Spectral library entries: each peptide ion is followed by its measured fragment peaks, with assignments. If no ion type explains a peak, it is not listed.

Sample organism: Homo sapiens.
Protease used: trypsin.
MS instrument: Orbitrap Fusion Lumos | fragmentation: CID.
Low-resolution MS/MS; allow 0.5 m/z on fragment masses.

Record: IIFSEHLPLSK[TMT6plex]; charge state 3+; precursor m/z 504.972
199.1/10% a2
227.1/10% b2
376.2/5% y1
463.3/8% y2
464.2/2% y2 isotope
644.1/100% y9++
673.4/3% y4
Assignment confidence: 0.99

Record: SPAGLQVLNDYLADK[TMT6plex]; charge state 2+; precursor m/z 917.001
376.3/66% y1
377.2/17% y1 isotope
426.1/17% b5
491.3/50% y2
492.3/12% y2 isotope
536.2/20% b6-H2O
554.2/15% b6
562.3/58% y3
563.2/26% y3 isotope
636.3/29% b7-NH3
653.4/44% b7
675.4/60% y4
676.5/28% y4 isotope
749.4/13% b8-NH3
766.4/25% b8
767.4/15% b8 isotope
825.5/24% y13++
838.5/48% y5
953.5/51% y6
995.5/19% b10
1067.6/100% y7
1141.4/12% b11-NH3
1158.6/13% b11
1163.7/10% y8-NH3
1180.7/99% y8
1254.7/17% b12-NH3
1279.8/33% y9
1407.8/14% y10
1457.8/12% b14
Assignment confidence: 0.99